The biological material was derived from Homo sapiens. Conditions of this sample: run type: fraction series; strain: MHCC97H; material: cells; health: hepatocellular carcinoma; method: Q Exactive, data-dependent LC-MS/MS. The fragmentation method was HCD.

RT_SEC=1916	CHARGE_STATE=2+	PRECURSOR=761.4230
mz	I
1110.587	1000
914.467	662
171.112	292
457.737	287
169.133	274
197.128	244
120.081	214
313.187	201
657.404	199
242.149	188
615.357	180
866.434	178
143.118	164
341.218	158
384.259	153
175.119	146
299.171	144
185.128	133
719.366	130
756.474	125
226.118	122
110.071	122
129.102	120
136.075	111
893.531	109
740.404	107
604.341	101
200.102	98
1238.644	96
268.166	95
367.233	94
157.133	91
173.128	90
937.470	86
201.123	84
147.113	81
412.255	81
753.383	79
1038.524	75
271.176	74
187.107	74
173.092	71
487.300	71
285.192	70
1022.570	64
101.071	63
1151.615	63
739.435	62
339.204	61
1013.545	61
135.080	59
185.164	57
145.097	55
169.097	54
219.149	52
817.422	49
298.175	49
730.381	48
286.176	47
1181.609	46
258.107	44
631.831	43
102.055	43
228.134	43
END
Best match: AVLGAPVPSDLQAQR (0.99)
Mods: none
Elemental formula: C66H112N20O21
Intensity explained: 49%
Cleavages seen: 10 of 14
Protein: Superkiller complex protein 2 (SKIC2, Q15477)
Position in protein: 92-106
Peak labels: 1110.587 (y10+), 914.467 (y8+), 171.112 (b2+), 457.737 (y8++), 313.187 (int(LQA)), 242.149 (int(LGA)), 615.357 (y5+), 143.118 (a2+), 341.218 (b4+), 384.259 (a5+), 175.119 (y1+), 226.118 (int(GAP)), 1238.644 (y12+), 268.166 (int(APV)), 412.255 (b5+), 101.071 (imm(Q)), 339.204 (int(LGAP)), 1013.545 (y9+), 817.422 (y7+), 730.381 (y6+)